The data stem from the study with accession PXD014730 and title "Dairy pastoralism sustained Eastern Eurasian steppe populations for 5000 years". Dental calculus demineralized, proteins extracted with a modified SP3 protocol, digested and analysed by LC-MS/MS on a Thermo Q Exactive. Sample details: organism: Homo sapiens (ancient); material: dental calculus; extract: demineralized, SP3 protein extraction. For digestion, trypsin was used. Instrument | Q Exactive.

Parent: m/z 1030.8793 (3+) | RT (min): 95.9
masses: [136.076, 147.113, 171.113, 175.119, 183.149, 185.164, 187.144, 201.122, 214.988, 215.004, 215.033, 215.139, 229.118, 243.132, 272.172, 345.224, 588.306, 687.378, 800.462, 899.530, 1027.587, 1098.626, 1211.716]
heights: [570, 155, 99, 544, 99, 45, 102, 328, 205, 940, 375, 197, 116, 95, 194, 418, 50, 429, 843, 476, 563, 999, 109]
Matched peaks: y10 (1098.626), y7 (800.462), y9 (1027.587), y1 (175.119), y8 (899.530), y6 (687.378), y3 (345.224), a2 (201.122), internal TL (215.139), b2 (229.118), y11 (1211.716), internal TL-CO (187.144), internal VA (171.113), y5 (588.306)
Peptide call: EVATKTNDTVGDGTTTATLLAQVIVNEGLR isolated at M+3, 75%; or EVATKTN[Deamidated]DTVGDGTTTATLLAQVIVNEGLR isolated at M+2, 15%
A deamidated peptide is hard to tell from a heavier isotope of the unmodified one.